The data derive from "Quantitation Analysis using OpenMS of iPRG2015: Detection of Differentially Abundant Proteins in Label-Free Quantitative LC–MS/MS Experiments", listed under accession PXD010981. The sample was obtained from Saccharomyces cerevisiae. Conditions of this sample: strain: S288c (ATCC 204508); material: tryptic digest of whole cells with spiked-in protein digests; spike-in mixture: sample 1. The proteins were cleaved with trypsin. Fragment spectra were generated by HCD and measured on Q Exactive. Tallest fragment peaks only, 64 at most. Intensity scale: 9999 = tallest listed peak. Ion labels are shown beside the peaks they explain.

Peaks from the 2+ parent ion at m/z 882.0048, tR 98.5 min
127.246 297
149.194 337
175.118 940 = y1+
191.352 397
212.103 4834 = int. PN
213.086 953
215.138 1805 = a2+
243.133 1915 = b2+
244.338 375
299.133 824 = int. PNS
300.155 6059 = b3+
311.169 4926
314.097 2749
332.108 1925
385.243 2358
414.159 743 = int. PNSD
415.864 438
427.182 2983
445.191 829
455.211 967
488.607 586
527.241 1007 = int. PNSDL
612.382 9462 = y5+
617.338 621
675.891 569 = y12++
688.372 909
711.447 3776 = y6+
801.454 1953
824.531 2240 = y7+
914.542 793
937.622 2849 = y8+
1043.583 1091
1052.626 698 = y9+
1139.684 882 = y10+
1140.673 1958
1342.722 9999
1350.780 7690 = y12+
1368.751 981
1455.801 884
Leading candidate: LEGLPNSDLIVPLVQR
Estimated confidence: very high, 99%
PTMs: none
Formula: C79H135N21O24
Calculated monoisotopic mass: 1761.9989 Da
Error: -2.2 ppm
Matched intensity: 54%
Bonds covered: 10 of 15
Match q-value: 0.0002
Protein match: Ribonuclease H (RNH1, Q04740)
Organism: Saccharomyces cerevisiae
Observed mass: 1761.995 Da
Order not shown by the fragments: L1-E2, P5-N6, P12-Q15